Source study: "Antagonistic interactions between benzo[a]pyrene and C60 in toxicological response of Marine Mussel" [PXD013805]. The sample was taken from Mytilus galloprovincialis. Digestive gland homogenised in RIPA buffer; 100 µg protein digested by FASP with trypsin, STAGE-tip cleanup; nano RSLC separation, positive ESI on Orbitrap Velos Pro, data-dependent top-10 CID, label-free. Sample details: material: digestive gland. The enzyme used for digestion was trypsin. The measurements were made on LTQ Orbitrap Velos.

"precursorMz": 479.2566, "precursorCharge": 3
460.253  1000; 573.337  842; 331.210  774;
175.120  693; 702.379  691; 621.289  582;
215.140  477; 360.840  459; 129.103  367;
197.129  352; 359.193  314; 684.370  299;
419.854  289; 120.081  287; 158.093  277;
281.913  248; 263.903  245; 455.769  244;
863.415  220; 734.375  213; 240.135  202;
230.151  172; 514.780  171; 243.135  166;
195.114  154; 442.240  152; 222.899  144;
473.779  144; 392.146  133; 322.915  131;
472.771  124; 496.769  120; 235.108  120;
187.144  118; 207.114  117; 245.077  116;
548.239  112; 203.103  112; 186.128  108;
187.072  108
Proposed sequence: TKEDFIEIEGVR
Reliability: 99%
PTMs: none; Intensity explained: 65%; Bonds covered: 8 of 11; Protein match: long-chain-fatty-acid--CoA ligase (MGAL_10B058556, A0A8B6EWM2); Taxon: Mytilus galloprovincialis; Observed mass: 1434.748 Da
Explained peaks: 120.081 -> imm F | 158.093 -> y1-NH3 | 175.120 -> y1 | 187.072 -> int EG | 215.140 -> int IE-CO | 230.151 -> b2 | 243.135 -> int IE | 245.077 -> int ED | 331.210 -> y3 | 359.193 -> b3 | 392.146 -> int EDF | 442.240 -> y4-H2O | 460.253 -> y4 | 573.337 -> y5 | 621.289 -> b5 | 684.370 -> y6-H2O | 702.379 -> y6 | 734.375 -> b6 | 863.415 -> b7